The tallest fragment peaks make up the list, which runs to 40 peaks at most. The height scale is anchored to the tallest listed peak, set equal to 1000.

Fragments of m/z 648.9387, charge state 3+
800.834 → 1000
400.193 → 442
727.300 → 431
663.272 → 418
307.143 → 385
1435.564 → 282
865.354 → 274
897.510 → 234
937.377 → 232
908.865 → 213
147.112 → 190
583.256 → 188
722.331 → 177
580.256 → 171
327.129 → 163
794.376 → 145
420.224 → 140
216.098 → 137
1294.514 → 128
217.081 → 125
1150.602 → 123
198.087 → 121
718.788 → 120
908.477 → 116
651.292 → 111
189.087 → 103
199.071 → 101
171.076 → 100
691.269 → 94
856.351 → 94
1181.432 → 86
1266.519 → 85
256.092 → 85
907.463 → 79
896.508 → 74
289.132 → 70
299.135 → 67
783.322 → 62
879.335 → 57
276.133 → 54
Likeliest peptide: AGSEFQC(+57.02)GRDDAAC(+57.02)LC(+57.02)K (prob. 99%)
Theoretical neutral mass: 1943.7924 Da; Precursor error: +1.0 ppm; Bond coverage: 13 of 16; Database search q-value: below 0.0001
Peak assignments: y13++ (800.83) | y12++ (727.30) | y11++ (663.27) | y2 (307.14) | y14++ (865.35) | y16++ (937.38) | y15++ (908.87) | y1 (147.11) | y10++ (583.26) | y6 (722.33) | y4 (580.26) | b4-H2O (327.13) | y3 (420.22) | b3 (216.10) | b12 (1294.51) | internal SE (217.08) | b3-H2O (198.09) | y12-NH3++ (718.79) | y5 (651.29) | internal SE-CO (189.09) | internal SE-H2O (199.07) | y14-H2O++ (856.35) | a12 (1266.52) | y2-H2O (289.13) | internal FQ (276.13)

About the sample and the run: Biological source: Sordaria macrospora. The proteins had been digested by trypsin.